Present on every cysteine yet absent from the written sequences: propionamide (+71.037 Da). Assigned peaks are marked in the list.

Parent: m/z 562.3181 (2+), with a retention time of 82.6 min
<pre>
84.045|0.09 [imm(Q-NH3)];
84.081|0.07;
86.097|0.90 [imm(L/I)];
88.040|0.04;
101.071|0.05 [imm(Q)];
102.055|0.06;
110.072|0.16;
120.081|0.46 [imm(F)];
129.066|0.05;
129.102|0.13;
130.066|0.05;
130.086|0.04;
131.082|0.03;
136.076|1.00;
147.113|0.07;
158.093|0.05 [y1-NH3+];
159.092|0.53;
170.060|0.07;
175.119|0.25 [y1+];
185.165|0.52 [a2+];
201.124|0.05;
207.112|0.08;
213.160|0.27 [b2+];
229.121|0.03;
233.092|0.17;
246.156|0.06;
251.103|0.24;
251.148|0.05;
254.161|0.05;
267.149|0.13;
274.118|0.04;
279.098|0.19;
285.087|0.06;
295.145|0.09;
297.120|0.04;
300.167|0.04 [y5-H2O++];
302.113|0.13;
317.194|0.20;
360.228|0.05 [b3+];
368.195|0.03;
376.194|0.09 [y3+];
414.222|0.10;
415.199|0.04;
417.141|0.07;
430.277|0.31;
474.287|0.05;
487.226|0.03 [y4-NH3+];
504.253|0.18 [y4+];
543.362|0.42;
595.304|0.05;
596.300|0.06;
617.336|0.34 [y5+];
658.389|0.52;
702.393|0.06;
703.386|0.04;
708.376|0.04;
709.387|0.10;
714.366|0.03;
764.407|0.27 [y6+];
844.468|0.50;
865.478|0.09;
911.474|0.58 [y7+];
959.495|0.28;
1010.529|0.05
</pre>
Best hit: LVFFLQSNR
Confidence: confident
Close rivals: -
Formula: C53H82N14O13
Monoisotopic mass: 1122.6186 Da
Precursor error: +2.7 ppm
Matched intensity: 38%
From protein: Kelch-like protein 26 (KLHL26, Q53HC5)
Position in protein: 209-217
Protein's organism: Homo sapiens
Neutral mass: 1122.622 Da
Residues the ladder does not order: L1-V2, S7-N8

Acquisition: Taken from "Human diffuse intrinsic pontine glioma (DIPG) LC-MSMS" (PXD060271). This one is from Homo sapiens. Proteins were subjected to digestion with trypsin. Acquired on Q Exactive HF with HCD.